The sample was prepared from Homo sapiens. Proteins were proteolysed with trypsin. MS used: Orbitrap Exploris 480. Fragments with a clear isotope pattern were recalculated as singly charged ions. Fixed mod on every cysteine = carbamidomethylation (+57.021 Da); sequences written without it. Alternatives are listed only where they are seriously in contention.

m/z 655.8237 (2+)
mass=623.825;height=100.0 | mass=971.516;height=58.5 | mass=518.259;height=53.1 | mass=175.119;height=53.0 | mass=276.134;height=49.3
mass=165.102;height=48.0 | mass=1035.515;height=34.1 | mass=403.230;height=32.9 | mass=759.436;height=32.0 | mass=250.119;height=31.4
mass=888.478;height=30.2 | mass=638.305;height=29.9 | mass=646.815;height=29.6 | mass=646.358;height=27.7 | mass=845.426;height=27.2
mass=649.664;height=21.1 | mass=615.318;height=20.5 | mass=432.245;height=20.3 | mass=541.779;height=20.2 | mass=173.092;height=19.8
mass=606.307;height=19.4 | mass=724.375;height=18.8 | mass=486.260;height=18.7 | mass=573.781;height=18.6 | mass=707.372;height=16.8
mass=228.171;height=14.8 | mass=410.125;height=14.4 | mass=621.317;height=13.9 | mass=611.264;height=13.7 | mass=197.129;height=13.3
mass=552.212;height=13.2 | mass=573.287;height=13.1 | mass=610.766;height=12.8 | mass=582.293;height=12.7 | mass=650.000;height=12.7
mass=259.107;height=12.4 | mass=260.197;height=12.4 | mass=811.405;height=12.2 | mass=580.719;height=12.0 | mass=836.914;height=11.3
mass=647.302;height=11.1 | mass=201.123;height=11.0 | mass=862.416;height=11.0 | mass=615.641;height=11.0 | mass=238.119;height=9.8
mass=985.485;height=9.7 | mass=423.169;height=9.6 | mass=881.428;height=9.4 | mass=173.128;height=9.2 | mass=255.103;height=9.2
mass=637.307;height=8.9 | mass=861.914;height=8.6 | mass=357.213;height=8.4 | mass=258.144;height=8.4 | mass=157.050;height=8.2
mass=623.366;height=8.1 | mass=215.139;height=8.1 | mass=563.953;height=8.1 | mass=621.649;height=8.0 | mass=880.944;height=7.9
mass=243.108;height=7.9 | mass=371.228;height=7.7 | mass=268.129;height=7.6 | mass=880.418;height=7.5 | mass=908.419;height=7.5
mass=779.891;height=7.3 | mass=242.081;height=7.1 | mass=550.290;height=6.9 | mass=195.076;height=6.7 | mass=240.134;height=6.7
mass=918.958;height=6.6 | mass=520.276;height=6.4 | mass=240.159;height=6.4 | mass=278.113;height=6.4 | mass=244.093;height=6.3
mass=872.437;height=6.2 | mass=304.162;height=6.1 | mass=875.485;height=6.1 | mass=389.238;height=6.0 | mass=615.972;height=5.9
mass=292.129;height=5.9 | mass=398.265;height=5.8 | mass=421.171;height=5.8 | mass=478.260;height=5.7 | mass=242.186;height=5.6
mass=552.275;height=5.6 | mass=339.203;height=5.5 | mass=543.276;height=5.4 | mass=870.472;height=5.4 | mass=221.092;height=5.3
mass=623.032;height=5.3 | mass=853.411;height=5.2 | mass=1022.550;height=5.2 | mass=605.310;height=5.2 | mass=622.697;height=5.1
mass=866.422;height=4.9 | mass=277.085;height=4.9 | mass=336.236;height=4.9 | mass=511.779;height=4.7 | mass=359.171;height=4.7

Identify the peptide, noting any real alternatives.
FQM[+15.9949]ELKDVER
Assignment confidence: 0.99

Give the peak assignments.
mz,ion
175.119,y_1
304.162,y_2
403.230,y_3
518.259,y_4
646.358,y_5
759.436,y_6
888.478,y_7
1035.515,y_8
582.293,y_9++
276.134,b_2
423.169,b_3
552.212,b_4
908.419,b_7
870.472,y_7-H2O
971.516,y_8-CH4SO
550.290,y_9-CH4SO++
573.287,y_9-H2O++
573.781,y_9-NH3++
259.107,b_2-NH3
359.171,b_3-CH4SO
880.418,a_7
623.825,precursor-CH4SO++
646.815,precursor-H2O++
357.213,internal LKD
371.228,internal ELK

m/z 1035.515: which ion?
Assignment for m/z 1035.515: y_8, i.e. the last 8 residues (MELKDVER), charge 1+.

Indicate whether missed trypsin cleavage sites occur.
1 left uncut: after K6.

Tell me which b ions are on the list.
b2, b3, b4 and b7.